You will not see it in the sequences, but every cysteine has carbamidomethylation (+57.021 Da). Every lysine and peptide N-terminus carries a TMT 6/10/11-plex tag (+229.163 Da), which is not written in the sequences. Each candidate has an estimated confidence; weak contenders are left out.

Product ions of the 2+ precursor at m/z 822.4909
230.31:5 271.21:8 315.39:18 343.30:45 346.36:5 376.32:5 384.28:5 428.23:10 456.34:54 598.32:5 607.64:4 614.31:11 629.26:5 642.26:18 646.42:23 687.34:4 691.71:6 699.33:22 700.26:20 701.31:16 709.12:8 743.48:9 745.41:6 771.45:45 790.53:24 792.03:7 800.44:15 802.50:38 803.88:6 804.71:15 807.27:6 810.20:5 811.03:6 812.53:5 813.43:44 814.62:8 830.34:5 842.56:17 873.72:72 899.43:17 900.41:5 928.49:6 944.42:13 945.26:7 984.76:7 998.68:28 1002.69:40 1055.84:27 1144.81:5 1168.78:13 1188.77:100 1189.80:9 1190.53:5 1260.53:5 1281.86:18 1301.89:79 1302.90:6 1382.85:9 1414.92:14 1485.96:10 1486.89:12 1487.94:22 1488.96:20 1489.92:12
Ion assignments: a1 (315.39), b1 (343.30), y3-NH3 (346.36), a2 or y9-H2O++ (428.23), b2 (456.34), a3 (614.31), y6 (646.42), a4 (743.48), y7 (745.41), b4 (771.45), y8 (802.50), parent-H2O++ (813.43), b5 (842.56), y9 (873.72), b6 (899.43), b6 isotope (900.41), y10-H2O (984.76), b7 (998.68), y10 (1002.69), b8 (1055.84), b9 (1168.78), y11 (1188.77), y11 isotope (1189.80), b10 (1281.86), y12 (1301.89), y12 isotope (1302.90), b11 (1382.85)
Putative IDs:
#1 LIWEAGVGLLTSR | 99%
Theoretical neutral mass: 1642.9609 Da
Cleavages seen: 11 of 12
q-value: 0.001
From protein: Uncharacterized protein (PAPYR_1825, A0ABQ8URD0)
Species: Paratrimastix pyriformis
Observed mass: 1642.967 Da
Residues the ladder does not order: S12-R13

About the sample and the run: The sample was taken from Paratrimastix pyriformis. Sample conditions: material: cells; tmt channels: differential centrifugation subcellular fractions (LOPIT). Enzymatic digestion was performed using trypsin. Instrument: Orbitrap Fusion (fragmentation by CID). Fragments were measured at unit resolution, so match them within 0.5 m/z.